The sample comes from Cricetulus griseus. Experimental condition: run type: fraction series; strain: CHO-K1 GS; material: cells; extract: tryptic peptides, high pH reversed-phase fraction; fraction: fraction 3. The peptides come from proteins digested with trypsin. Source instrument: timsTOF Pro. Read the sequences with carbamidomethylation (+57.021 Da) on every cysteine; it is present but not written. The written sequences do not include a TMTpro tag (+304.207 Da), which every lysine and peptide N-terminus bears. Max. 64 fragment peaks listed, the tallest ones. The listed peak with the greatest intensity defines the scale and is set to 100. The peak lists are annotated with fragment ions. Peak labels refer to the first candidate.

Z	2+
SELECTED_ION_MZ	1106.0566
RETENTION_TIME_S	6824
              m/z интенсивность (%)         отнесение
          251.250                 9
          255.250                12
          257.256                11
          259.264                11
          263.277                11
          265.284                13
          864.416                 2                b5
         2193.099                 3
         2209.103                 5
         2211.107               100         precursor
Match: ENNMAPYYEALCK
Assignment confidence: low, 60%